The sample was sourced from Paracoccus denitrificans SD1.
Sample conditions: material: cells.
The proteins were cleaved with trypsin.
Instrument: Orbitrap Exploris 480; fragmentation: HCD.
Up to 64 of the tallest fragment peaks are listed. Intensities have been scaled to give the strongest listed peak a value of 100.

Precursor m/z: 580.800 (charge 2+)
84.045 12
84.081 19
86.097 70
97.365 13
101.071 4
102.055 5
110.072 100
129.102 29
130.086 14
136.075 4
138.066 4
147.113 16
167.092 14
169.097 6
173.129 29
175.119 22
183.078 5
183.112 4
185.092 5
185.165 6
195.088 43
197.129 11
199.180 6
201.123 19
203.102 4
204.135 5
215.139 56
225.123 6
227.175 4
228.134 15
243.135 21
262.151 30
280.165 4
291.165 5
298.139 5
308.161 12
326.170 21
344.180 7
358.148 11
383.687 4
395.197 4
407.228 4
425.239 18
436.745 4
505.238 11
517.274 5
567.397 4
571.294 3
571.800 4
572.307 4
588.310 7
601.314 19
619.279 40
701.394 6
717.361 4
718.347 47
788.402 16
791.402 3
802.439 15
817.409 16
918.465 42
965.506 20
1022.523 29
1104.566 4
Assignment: EITVVNAGN[Deamidated]SR
Estimated probability: 95%
Molecular formula: C47H81N15O19
Bond coverage: 7 of 10
Protein match: Malate dehydrogenase (Oxaloacetate-decarboxylating) (NADP(+)), Phosphate acetyltransferase (Pden_0848, A1B0B6)
Taxon: Paracoccus denitrificans
Peak identities: [(86.097, "L/I immonium"), (215.139, "a2"), (718.347, "y7"), (918.465, "y9"), (619.279, "y6"), (262.151, "y2"), (173.129, "int(TV-CO)"), (175.119, "y1"), (243.135, "b2"), (326.170, "b3-H2O"), (201.123, "int(TV)"), (425.239, "b4-H2O"), (817.409, "y8"), (84.045, "E-H2O immonium"), (505.238, "y5"), (344.180, "b3"), (225.123, "b2-H2O"), (102.055, "a1"), (183.112, "int(TV-H2O)"), (572.307, "parent-H2O++ iso1"), (571.800, "parent-H2O++")]